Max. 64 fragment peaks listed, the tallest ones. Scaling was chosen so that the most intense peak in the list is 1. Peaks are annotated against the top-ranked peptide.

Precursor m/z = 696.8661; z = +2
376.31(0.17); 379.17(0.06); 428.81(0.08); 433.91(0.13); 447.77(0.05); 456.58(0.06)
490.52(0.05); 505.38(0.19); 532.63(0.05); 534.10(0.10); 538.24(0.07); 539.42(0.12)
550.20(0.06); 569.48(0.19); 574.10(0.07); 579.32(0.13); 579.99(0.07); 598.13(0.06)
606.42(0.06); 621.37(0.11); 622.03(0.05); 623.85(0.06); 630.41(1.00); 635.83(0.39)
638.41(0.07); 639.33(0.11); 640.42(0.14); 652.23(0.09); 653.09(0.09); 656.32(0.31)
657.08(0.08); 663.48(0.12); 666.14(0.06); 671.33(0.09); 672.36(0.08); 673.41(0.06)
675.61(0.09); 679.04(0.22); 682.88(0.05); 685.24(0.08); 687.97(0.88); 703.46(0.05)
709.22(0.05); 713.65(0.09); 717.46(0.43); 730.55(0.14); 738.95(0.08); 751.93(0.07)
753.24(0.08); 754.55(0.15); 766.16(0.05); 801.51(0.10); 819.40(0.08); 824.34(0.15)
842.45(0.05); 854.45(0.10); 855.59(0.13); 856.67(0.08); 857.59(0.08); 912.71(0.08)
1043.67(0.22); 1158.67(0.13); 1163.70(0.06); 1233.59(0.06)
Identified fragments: y5 (538.24) | b3 (569.48) | y6 (639.33) | b4 (640.42) | p-H2O 2+ (687.97) | y7 (753.24) | b5 (754.55) | y8 (824.34) | b6 (855.59) | b6 M+1 (856.67) | b7 (912.71) | b8 (1043.67) | b9 (1158.67)
Candidate: [+229.1629]-ILIANTGMDTD
Conf.: confident
PTMs: a TMT 6/10/11-plex tag on the N-terminus | Calculated monoisotopic mass: 1391.7169 Da | Precursor mass error: +0.5 ppm | Share of listed intensity explained: 28% | Backbone bonds with an ion: 7 of 10 | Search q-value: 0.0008 | Source protein: T-complex protein 1 subunit beta (CCT2, P78371) | Location: 237-247 | Measured neutral mass: 1391.718 Da | Peptide ends: one end was not made by the enzyme | Order not fixed by the main ion series: I1-I3, T10-D11

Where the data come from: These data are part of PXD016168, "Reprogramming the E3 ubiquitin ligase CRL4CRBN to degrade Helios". Sampled organism(s): Homo sapiens. Sample details: run type: fraction series; strain: Jurkat; material: cells; health: T-cell acute lymphoblastic leukemia cell line; time: 4 hours; tmt channels: vehicle (DMSO) x3, ALV1 1 µM, ALV2 1 µM; fraction: 23. Digestion protease: trypsin. Instrument: Orbitrap Fusion Lumos; fragmentation: CID. Fragments were measured at unit resolution, so match them within 0.5 m/z.